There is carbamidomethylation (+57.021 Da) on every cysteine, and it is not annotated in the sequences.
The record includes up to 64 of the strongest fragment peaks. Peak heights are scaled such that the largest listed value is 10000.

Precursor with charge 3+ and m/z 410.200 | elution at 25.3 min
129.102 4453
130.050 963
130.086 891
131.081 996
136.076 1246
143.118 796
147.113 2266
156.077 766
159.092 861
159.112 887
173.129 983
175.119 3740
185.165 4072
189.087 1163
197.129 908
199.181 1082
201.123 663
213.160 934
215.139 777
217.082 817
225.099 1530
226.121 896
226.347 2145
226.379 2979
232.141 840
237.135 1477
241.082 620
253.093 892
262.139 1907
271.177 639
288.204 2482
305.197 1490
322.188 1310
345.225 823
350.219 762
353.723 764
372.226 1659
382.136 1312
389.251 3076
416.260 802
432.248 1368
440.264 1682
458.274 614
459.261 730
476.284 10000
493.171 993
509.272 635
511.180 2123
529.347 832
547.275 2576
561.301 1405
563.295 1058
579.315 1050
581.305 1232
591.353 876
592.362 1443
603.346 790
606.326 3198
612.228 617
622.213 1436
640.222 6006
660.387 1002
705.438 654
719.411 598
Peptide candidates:
  N(deam)HEEEISTLR	0.99
Modified residues: deamidation on N1 | Calculated monoisotopic mass: 1227.5731 Da | Matched intensity: 38% | Bond coverage: 8 of 9 | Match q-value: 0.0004 | Species: Homo sapiens | Order not shown by the fragments: N1-H2
Assignments:
- 175.12: y1
- 288.20: y2
- 389.25: y3
- 476.28: y4
- 253.09: b2
- 382.14: b3
- 511.18: b4
- 640.22: b5
- 271.18: y2-NH3
- 372.23: y3-NH3
- 458.27: y4-H2O
- 459.26: y4-NH3
- 493.17: b4-H2O
- 622.21: b5-H2O
- 225.10: a2
- 612.23: a5

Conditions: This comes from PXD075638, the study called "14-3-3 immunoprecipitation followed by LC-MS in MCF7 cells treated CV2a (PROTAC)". This one is from Homo sapiens. Experimental condition: strain: MCF7; material: cells; extract: pan-14-3-3 immunoprecipitation. Enzyme: trypsin. Setup: Orbitrap Exploris 480, HCD.